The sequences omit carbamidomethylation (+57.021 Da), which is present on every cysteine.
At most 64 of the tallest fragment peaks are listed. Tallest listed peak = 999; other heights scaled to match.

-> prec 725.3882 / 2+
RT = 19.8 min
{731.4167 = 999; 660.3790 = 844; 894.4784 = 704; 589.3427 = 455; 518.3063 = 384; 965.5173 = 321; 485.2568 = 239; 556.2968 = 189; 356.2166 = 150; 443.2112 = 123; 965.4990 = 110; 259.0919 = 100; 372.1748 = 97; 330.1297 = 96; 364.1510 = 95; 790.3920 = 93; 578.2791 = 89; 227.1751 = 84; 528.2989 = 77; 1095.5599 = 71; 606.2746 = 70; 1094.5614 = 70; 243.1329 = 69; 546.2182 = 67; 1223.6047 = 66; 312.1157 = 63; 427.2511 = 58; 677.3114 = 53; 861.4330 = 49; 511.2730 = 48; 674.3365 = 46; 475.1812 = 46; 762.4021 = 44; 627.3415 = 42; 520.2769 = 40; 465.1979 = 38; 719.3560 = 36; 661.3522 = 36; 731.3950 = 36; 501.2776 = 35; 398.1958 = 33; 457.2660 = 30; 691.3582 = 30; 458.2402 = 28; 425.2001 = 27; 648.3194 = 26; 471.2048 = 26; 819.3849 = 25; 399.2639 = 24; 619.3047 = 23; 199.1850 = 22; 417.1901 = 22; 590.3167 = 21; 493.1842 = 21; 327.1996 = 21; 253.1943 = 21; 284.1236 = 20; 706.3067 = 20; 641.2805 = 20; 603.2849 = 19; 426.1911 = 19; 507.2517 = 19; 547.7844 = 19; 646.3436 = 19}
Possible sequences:
1) LLEEAYAAAPFVR [99%]
PTMs: none
Formula: C68H104N16O19
Calculated mass: 1448.7664 Da
Explained intensity: 81%
Bonds covered: 8 of 12
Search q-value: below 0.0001
Protein match: N-acetyl-gamma-glutamyl-phosphate reductase (argC, B2UKZ6)
Position in protein: 267-279
Organism: Akkermansia muciniphila
Neutral mass: 1448.762 Da
Stretches of unproven order: P10-R13
Identified fragments: b2 = 227.1751 | internal LE = 243.1329 | internal EE = 259.0919 | internal EEA-18 = 312.1157 | internal EEA = 330.1297 | b3 = 356.2166 | internal EAY = 364.1510 | internal LEE = 372.1748 | internal LEEA = 443.2112 | a4 = 457.2660 | b4 = 485.2568 | y4-17 = 501.2776 | y4 = 518.3063 | a5 = 528.2989 | y10^2 = 547.7844 | b5 = 556.2968 | y5 = 589.3427 | y6 = 660.3790 | b6 = 719.3560 | y7 = 731.4167 | a7 = 762.4021 | b7 = 790.3920 | b8 = 861.4330 | y8 = 894.4784 | y9 = 965.5173 | y10 = 1094.5614 | y10 13C = 1095.5599 | y11 = 1223.6047

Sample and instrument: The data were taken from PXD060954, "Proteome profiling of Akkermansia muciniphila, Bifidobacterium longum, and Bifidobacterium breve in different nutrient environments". The material is from Akkermansia muciniphila ATCC BAA-835. Conditions of this sample: strain: ATCC BAA-835; treatment: monoculture; medium: BHI base medium; material: cell pellet; time: 24 h. The proteins underwent trypsin digestion. Instrument for these spectra: timsTOF Pro.